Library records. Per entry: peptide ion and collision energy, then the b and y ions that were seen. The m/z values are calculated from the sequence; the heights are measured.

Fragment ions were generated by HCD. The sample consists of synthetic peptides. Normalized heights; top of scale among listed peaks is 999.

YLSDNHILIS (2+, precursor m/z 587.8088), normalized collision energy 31
106.0499 (I=140) [y1] 110.0706 (I=60) [immonium H] 219.1339 (I=350) [y2] 277.1547 (I=480) [b2] 365.6614 (I=120) [b6++]
422.2034 (I=210) [b7++] 478.7455 (I=100) [b8++] 730.3155 (I=440) [b6] 843.3995 (I=619) [b7] 898.4629 (I=579) [y8]
956.4836 (I=999) [b8] 1011.5469 (I=110) [y9]

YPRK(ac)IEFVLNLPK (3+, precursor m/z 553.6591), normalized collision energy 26
147.1128 (I=30) [y1] 244.1656 (I=440) [y2] 261.1234 (I=10) [b2] 292.6920 (I=40) [y5++] 294.1686 (I=80) [b4++]
342.2262 (I=90) [y6++] 350.7107 (I=210) [b5++] 357.2496 (I=80) [y3] 415.2320 (I=809) [b6++] 471.2926 (I=270) [y4]
488.7662 (I=340) [b7++] 538.3004 (I=170) [b8++] 584.3766 (I=999) [y5] 587.3300 (I=110) [b4] 594.8424 (I=60) [b9++]
651.8639 (I=120) [b10++] 683.4450 (I=619) [y6] 699.9270 (I=140) [y11++] 700.4141 (I=280) [b5] 708.4059 (I=80) [b11++]
748.4534 (I=829) [y12++] 829.4567 (I=390) [b6] 830.5134 (I=729) [y7] 959.5560 (I=340) [y8] 976.5251 (I=250) [b7]
1075.5935 (I=60) [b8] 1302.7205 (I=20) [b10]

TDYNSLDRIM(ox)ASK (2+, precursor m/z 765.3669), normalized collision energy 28
147.1128 (I=100) [y1] 217.0819 (I=200) [b2] 234.1448 (I=200) [y2] 305.1819 (I=200) [y3] 657.3295 (I=999) [y11++]
721.4025 (I=200) [y6] 1036.5455 (I=100) [y9]

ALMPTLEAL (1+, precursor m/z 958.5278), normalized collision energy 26
185.1284 (I=20) [b2] 316.1689 (I=50) [b3] 413.2217 (I=20) [b4] 445.2657 (I=40) [y4] 514.2694 (I=80) [b5]
627.3535 (I=170) [b6] 643.3661 (I=999) [y6] 756.3961 (I=270) [b7] 774.4066 (I=200) [y7] 827.4332 (I=220) [b8]

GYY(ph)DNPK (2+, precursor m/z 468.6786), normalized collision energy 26
147.1128 (I=30) [y1] 221.0921 (I=160) [b2] 244.1656 (I=180) [y2] 358.2085 (I=90) [y3] 440.1678 (I=519) [y6++]
464.1217 (I=70) [b3] 473.2354 (I=140) [y4] 579.1487 (I=50) [b4] 693.1916 (I=30) [b5] 716.2651 (I=999) [y5]

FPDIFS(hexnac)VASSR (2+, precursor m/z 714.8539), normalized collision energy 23
245.1284 (I=490) [b2] 262.1510 (I=80) [y2] 349.1830 (I=480) [y3] 360.1554 (I=549) [b3] 420.2201 (I=789) [y4]
473.2395 (I=999) [b4] 519.2885 (I=360) [y5] 620.3079 (I=500) [b5] 641.3197 (I=390) [y10++] 809.4000 (I=629) [y6]
956.4683 (I=669) [y7] 1069.5524 (I=140) [y8] 1184.5793 (I=559) [y9]

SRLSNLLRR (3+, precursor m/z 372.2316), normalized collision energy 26
175.1190 (I=450) [y1] 222.6319 (I=10) [b4++] 222.6557 (I=30) [y3++] 244.1404 (I=80) [b2] 279.1977 (I=50) [y4++]
279.6534 (I=30) [b5++] 331.2201 (I=80) [y2] 336.2192 (I=20) [y5++] 357.2245 (I=140) [b3] 379.7352 (I=270) [y6++]
436.2773 (I=999) [y7++] 444.3041 (I=80) [y3] 470.7880 (I=450) [b8++] 557.3882 (I=20) [y4] 558.2994 (I=559) [b5]
671.3835 (I=150) [b6] 784.4676 (I=40) [b7]

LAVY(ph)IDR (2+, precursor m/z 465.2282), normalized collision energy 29
175.1190 (I=150) [y1] 185.1284 (I=320) [b2] 284.1969 (I=20) [b3] 290.1459 (I=60) [y2] 373.1677 (I=490) [y5++]
403.2299 (I=150) [y3] 408.6862 (I=230) [y6++] 527.2265 (I=30) [b4] 646.2596 (I=659) [y4] 745.3280 (I=999) [y5]
816.3652 (I=639) [y6]

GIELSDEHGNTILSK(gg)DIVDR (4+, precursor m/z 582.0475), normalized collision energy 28
171.1128 (I=759) [b2] 175.1190 (I=210) [y1] 290.1459 (I=170) [y2] 300.1554 (I=320) [b3] 389.2143 (I=330) [y3]
413.2395 (I=50) [b4] 425.2419 (I=20) [y10+++] 430.2352 (I=200) [y6++] 473.7513 (I=579) [y7++] 500.2715 (I=20) [b5]
502.2984 (I=300) [y4] 530.2933 (I=629) [y8++] 570.9638 (I=60) [y14+++] 586.8353 (I=70) [y9++] 609.3062 (I=120) [y15+++]
617.3253 (I=749) [y5] 637.3591 (I=30) [y10++] 638.3168 (I=649) [y16+++] 676.0115 (I=719) [y17+++] 719.0257 (I=999) [y18+++]
722.8914 (I=90) [y12++] 791.4208 (I=120) [y13++] 855.9421 (I=40) [y14++] 859.4632 (I=210) [y6] 913.4556 (I=90) [y15++]
946.4952 (I=709) [y7] 956.9716 (I=380) [y16++] 1013.5136 (I=30) [y17++] 1059.5793 (I=529) [y8] 1153.5120 (I=20) [b11]
1172.6633 (I=20) [y9] 1444.7754 (I=10) [y12]

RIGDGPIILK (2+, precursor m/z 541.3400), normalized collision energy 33
147.1128 (I=349) [y1] 260.1969 (I=361) [y2] 298.6612 (I=180) [b6++] 355.2032 (I=48) [b7++] 373.2809 (I=96) [y3]
411.7452 (I=36) [b8++] 442.2408 (I=337) [b4] 499.2623 (I=289) [b5] 596.3151 (I=24) [b6] 640.4392 (I=96) [y6]
709.3992 (I=999) [b7] 822.4832 (I=806) [b8] 925.5717 (I=12) [y9] 935.5673 (I=253) [b9]

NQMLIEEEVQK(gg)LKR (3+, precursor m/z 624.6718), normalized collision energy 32
175.1190 (I=250) [y1] 243.1088 (I=679) [b2] 303.2139 (I=120) [y2] 374.1493 (I=270) [b3] 393.7509 (I=20) [y5++]
416.2980 (I=170) [y3] 443.2851 (I=90) [y6++] 487.2333 (I=50) [b4] 507.8064 (I=110) [y7++] 572.3276 (I=260) [y8++]
636.8489 (I=729) [y9++] 658.4359 (I=200) [y4] 693.3910 (I=999) [y10++] 749.9330 (I=929) [y11++] 786.4944 (I=320) [y5]
815.4532 (I=889) [y12++] 879.4825 (I=20) [y13++] 885.5629 (I=210) [y6] 1014.6055 (I=190) [y7] 1143.6481 (I=220) [y8]
1272.6907 (I=280) [y9] 1385.7747 (I=80) [y10]

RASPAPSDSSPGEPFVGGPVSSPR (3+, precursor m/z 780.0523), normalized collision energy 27
175.1190 (I=20) [y1] 272.1717 (I=50) [y2] 315.1775 (I=40) [b3] 321.6821 (I=80) [y6++] 350.1928 (I=20) [y7++]
359.2037 (I=70) [y3] 428.2378 (I=30) [y9++] 435.2092 (I=20) [b9++] 446.2358 (I=110) [y4] 478.7253 (I=20) [b10++]
483.2674 (I=290) [b5] 501.7720 (I=10) [y10++] 545.3042 (I=10) [y5] 550.2984 (I=959) [y11++] 555.7623 (I=30) [b12++]
614.8196 (I=20) [y12++] 620.2836 (I=120) [b13++] 642.3569 (I=150) [y6] 668.8101 (I=150) [b14++] 691.8568 (I=460) [y14++]
699.3784 (I=240) [y7] 735.3728 (I=30) [y15++] 742.3442 (I=130) [b15++] 756.3999 (I=999) [y8] 782.3792 (I=110) [b8]
791.8784 (I=100) [b16++] 820.3892 (I=50) [b17++] 848.8999 (I=40) [b18++] 855.4683 (I=310) [y9] 869.4112 (I=90) [b9]
928.4447 (I=80) [y19++] 956.4432 (I=789) [b10] 1002.5367 (I=100) [y10] 1099.5895 (I=759) [y11] 1110.5175 (I=60) [b12]
1228.6321 (I=20) [y12] 1239.5601 (I=839) [b13] 1285.6536 (I=40) [y13] 1382.7063 (I=70) [y14] 1483.6812 (I=50) [b15]
1696.7925 (I=20) [b18]

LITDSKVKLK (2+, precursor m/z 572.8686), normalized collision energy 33
147.1128 (I=450) [y1] 227.1754 (I=240) [b2] 260.1969 (I=150) [y2] 351.7473 (I=50) [y6++] 388.2918 (I=170) [y3]
409.2607 (I=60) [y7++] 459.7846 (I=360) [y8++] 487.3603 (I=130) [y4] 516.3266 (I=130) [y9++] 702.4872 (I=210) [y6]
817.5142 (I=210) [y7] 918.5618 (I=999) [y8] 1031.6459 (I=70) [y9]

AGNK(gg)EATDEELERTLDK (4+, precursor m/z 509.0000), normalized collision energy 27
129.0659 (I=110) [b2] 147.1128 (I=170) [y1] 243.1088 (I=30) [b3] 243.1270 (I=30) [b4++] 262.1397 (I=80) [y2]
307.6483 (I=70) [b5++] 343.1668 (I=40) [b6++] 381.2112 (I=40) [y6++] 393.6907 (I=60) [b7++] 437.7533 (I=100) [y7++]
450.2245 (I=120) [y11+++] 451.2041 (I=20) [b8++] 485.2467 (I=110) [b4] 502.2746 (I=180) [y8++] 566.7958 (I=360) [y9++]
597.6304 (I=120) [y14+++] 614.2892 (I=260) [b5] 624.3093 (I=999) [y10++] 632.3726 (I=50) [y5] 635.6447 (I=100) [y15+++]
654.6519 (I=90) [y16+++] 674.8332 (I=989) [y11++] 685.3264 (I=160) [b6] 710.3517 (I=549) [y12++] 761.4152 (I=50) [y6]
774.8730 (I=140) [y13++] 786.3741 (I=40) [b7] 874.4993 (I=50) [y7] 1003.5419 (I=30) [y8] 1132.5845 (I=30) [y9]